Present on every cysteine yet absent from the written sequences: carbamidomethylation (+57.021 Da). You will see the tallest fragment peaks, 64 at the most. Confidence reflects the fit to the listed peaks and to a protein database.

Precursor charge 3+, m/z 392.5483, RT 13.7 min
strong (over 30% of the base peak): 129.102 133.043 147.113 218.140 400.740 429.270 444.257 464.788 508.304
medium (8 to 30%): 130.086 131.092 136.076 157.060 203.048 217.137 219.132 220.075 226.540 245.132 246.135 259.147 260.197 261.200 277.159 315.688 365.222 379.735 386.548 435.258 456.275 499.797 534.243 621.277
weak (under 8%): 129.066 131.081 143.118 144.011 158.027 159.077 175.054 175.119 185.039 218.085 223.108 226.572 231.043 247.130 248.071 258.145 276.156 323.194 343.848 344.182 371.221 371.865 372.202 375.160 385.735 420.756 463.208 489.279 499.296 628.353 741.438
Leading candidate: CSAVLRGERK, probability 0.95
Modifications: only the fixed ones
Error: -0.9 ppm
Matched intensity: 51%
Backbone bonds with an ion: 7 of 9
Observed mass: 1174.623 Da
Annotation: 147.113 [y1]; 489.279 [y4]; 323.194 [y5^2]; 379.735 [y6^2]; 429.270 [y7^2]; 464.788 [y8^2]; 508.304 [y9^2]; 248.071 [b2]; 344.182 [b6^2]; 129.102 [y1-H2O]; 130.086 [y1-NH3]; 628.353 [y5-NH3]; 741.438 [y6-NH3]; 371.221 [y6-NH3^2]; 420.756 [y7-NH3^2]; 456.275 [y8-NH3^2]; 499.296 [y9-H2O^2]; 133.043 [a1]; 220.075 [a2]; 386.548 [precursor-H2O^3]; 131.081 [SA-CO internal]; 159.077 [SA internal]; 258.145 [SAV internal]

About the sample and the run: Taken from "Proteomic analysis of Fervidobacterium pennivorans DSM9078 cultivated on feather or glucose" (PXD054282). The sample comes from Fervidobacterium pennivorans DSM 9078. Recorded for this sample: strain: DSM 9078; genome: CP003260. Digestion enzyme: trypsin. For these measurements the instrument was Orbitrap Exploris 480.